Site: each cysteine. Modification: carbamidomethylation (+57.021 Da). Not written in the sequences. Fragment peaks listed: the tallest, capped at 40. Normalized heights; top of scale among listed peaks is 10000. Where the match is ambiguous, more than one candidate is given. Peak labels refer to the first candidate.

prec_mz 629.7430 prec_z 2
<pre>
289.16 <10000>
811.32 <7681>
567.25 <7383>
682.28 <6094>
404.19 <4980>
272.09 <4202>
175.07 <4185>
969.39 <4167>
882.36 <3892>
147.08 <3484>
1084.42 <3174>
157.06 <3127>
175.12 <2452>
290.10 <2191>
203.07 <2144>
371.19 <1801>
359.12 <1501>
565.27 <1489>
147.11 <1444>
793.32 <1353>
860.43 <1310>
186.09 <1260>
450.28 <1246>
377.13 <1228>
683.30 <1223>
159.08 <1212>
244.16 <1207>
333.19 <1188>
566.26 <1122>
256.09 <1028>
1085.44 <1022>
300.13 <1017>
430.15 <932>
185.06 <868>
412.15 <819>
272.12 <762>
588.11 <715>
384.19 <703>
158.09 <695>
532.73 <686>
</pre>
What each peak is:
* 175.12 = y1
* 289.16 = y3
* 404.19 = y4
* 567.25 = y5
* 682.28 = y6
* 811.32 = y7
* 882.36 = y8
* 969.39 = y9
* 1084.42 = y10
* 175.07 = b2
* 290.10 = b3
* 377.13 = b4
* 158.09 = y1-17
* 793.32 = y7-18
* 157.06 = b2-18
* 272.09 = b3-18
* 359.12 = b4-18
* 430.15 = b5-18
* 147.08 = a2
* 159.08 = SA internal
* 185.06 = SD-18 internal
* 203.07 = SD internal
Ranked matches:
- SSDSAEDYN(deam)GGR [very strong, 99%]
Chemical formula: C48H71N15O25 | Precursor mass error: -2.5 ppm | Share of listed intensity explained: 79% | Bond coverage: 9 of 11 | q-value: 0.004 | Taxon: Bombyx mori | Precursor neutral mass: 1257.471 Da

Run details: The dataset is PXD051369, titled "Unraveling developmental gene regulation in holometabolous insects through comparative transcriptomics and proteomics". The specimen is from Bombyx mori. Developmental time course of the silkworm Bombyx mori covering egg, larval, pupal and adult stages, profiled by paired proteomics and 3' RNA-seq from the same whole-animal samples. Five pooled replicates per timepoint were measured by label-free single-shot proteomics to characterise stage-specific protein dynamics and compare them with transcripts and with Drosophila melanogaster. Sample conditions: material: whole animal; time: egg, freshly laid (white); stage: egg. Digested with trypsin. Instrument: Orbitrap Exploris 480 (fragmentation by HCD).